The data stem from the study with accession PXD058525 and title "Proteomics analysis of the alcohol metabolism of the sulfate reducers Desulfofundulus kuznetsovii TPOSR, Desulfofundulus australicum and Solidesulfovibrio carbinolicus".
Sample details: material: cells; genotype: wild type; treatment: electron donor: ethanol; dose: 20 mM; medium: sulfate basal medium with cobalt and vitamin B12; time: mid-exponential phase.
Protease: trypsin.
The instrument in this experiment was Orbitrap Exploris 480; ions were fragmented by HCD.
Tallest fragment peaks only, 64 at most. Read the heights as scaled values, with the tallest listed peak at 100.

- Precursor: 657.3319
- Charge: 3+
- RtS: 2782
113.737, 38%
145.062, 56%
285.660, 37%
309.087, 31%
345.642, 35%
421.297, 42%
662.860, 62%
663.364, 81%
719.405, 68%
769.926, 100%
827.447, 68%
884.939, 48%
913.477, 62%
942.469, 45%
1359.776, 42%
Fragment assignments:
- 662.860: y11^2
- 719.405: y12^2
- 769.926: y13^2
- 827.447: y14^2
- 913.477: y16^2
- 145.062: b2
- 663.364: y11^2 M+1
ID: SGGDDTLEFFEALIGSRR (prob. 90%)
Modified residues: none | Theoretical neutral mass: 1968.9541 Da | Precursor error: +10.0 ppm | Matched intensity: 61% | Bonds covered: 5 of 17 | Observed mass: 1968.974 Da | Order taken from the database: S1-G2, G3-D4, E8-R18